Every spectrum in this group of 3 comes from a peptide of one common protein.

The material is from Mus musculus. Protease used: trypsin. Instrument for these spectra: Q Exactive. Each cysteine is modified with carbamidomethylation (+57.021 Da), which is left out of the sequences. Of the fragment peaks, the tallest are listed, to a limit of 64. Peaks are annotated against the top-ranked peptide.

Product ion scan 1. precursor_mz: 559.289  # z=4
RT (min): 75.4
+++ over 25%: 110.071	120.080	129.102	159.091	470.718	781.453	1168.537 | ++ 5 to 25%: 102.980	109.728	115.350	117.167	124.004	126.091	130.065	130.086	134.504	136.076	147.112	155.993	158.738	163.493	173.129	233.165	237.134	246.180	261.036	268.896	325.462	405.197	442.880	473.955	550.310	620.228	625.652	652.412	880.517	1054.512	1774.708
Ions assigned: y1+ +K at 147.11, y2+ +V at 246.18, y3++ +V at 173.13, y5+ +K[Acetyl]H at 652.41, y6+ +E at 781.45, y7+ +V at 880.52, b6++ at 405.20, b7++ +M at 470.72, b9+ +ID at 1168.54, y1-H2O+ at 129.10, y1-NH3+ at 130.09, int. HV at 237.13, imm H at 110.07, imm K(ac)-NH3 at 126.09, imm W at 159.09
Peptide call: RKEEEHMIDWVEK[Acetyl]HVVK (prob. 99%)

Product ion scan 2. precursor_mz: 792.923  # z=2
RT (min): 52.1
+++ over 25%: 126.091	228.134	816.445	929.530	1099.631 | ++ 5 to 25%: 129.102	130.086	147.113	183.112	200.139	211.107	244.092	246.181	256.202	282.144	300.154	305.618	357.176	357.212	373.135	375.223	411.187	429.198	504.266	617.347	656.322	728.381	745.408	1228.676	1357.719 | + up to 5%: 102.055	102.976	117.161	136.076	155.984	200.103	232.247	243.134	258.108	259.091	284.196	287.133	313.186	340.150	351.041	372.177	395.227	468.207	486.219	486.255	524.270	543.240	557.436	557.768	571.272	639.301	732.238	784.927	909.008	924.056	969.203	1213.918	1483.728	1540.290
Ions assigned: y1+ +K at 147.11, y2+ +V at 246.18, y3+ +E at 375.22, y4+ +E at 504.27, y5+ +L at 617.35, y6+ +Q at 745.41, y7+ +A at 816.45, y8+ +I at 929.53, y9+ +K[Acetyl] at 1099.63, y10+ +E at 1228.68, y11+ +E at 1357.72, b2+ +LN at 228.13, b3+ +E at 357.18, b4+ +E at 486.22, b5+ +K[Acetyl] at 656.32, y1-H2O+ at 129.10, y1-NH3+ at 130.09, y3-H2O+ at 357.21, y4-H2O+ at 486.26, y6-NH3+ at 728.38, b2-NH3+ at 211.11, b3-NH3+ at 340.15, b4-H2O+ at 468.21, b5-NH3+ at 639.30, a2+ at 200.14, int. AQ at 200.10, int. LE at 243.13, int. NE at 244.09, int. K[Acetyl]I-CO at 256.20, int. EE at 259.09, int. EK[Acetyl]-H2O at 282.14, int. K[Acetyl]I at 284.20, int. EK[Acetyl] at 300.15, int. IAQ at 313.19, int. LEE at 372.18, int. NEE at 373.14, int. EEK[Acetyl]-H2O at 411.19, int. EEK[Acetyl] at 429.20, int. NEEK[Acetyl] at 543.24, imm E at 102.06, imm K(ac)-NH3 at 126.09
Peptide call: LNEEK[Acetyl]IAQLEEVK (prob. 99%)

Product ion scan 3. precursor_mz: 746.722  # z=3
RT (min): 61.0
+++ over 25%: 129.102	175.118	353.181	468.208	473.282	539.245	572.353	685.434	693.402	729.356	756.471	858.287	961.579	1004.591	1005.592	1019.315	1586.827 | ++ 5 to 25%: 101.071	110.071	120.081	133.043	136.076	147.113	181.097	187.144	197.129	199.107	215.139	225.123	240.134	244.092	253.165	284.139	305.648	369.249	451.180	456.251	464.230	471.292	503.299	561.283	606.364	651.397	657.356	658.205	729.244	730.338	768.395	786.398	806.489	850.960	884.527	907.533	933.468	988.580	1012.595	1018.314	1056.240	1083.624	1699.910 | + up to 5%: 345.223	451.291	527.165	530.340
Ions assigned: y1+ +R at 175.12, y2+ +K[Acetyl] at 345.22, y3+ +Q at 473.28, y4+ +V at 572.35, y5+ +L at 685.43, y6+ +A at 756.47, y7+ +Q at 884.53, y8+ +Q at 1012.60, y9+ +A at 1083.62, y10++ +K at 606.36, y13+ +DME at 1586.83, y14+ +I at 1699.91, b2+ +[Gln->pyro-Glu]-QI at 225.12, b3+ +Q at 353.18, b4+ +D at 468.21, b5+ +A at 539.25, y3-NH3+ at 456.25, b4-NH3+ at 451.18, a2+ at 197.13, int. QD at 244.09, imm Q at 101.07
Peptide call: [Gln->pyro-Glu]-QIQDAIDMEKAQQALVQK[Acetyl]R (prob. 99%)

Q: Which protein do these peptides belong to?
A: ATP synthase peripheral stalk subunit b, mitochondrial (Atp5pb, Q9CQQ7).

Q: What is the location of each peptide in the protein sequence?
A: LNEEKIAQLEEVK (127-139), QIQDAIDMEKAQQALVQKR (145-163), RKEEEHMIDWVEKHVVK (209-225).

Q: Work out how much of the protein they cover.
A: 49 of the 256 residues, or 19%.